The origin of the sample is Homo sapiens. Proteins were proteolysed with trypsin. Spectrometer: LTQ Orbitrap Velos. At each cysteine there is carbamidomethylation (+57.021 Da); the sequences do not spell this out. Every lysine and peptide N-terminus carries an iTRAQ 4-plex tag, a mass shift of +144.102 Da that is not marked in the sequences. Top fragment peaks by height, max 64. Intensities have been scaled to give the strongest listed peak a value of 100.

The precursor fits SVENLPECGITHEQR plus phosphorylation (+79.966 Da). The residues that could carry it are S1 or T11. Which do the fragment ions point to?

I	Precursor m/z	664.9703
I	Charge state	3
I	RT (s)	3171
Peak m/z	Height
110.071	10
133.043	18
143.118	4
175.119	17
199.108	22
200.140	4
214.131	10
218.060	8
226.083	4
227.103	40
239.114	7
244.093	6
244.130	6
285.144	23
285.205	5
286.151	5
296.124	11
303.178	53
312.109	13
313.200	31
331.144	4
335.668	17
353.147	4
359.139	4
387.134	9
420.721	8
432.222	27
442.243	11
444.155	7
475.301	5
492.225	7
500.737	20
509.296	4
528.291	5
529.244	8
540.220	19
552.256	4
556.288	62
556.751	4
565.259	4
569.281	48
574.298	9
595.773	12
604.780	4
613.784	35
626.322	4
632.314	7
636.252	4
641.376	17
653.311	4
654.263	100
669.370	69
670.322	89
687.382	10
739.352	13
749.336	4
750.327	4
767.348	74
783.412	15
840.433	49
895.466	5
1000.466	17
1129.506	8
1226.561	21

The site is S1: S(+79.97)VENLPECGITHEQR. Localization to S1 is in line with b4 at 654.263, y5 at 670.322 and b5 at 767.348; localization to T11 is not.

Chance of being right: 99%
What each peak is:
imm. H	110.071
imm. C(cam)	133.043
y1	175.119
int. PE-CO	199.108
int. CG	218.060
int. EN-H2O	226.083
int. PE	227.103
int. TH	239.114
int. EN	244.093
y4++	285.144
y2-NH3	286.151
y2	303.178
b1	312.109
b2-H3PO4	313.200
int. CGI	331.144
y5++	335.668
int. PEC	387.134
y7++	420.721
y3	432.222
b3-H3PO4	442.243
int. PECG	444.155
y8-NH3++	492.225
y8++	500.737
b3	540.220
y4-NH3	552.256
b4-H3PO4	556.288
y9++	565.259
y4	569.281
y10-H2O++	604.780
y10++	613.784
precursor-H3PO4+++	632.314
b4-H2O	636.252
b4	654.263
b5-H3PO4	669.370
y5	670.322
a5	739.352
b5-H2O	749.336
b5-NH3	750.327
b5	767.348
y6	783.412
y7	840.433
b7-H3PO4	895.466
y8	1000.466
y9	1129.506
y10	1226.561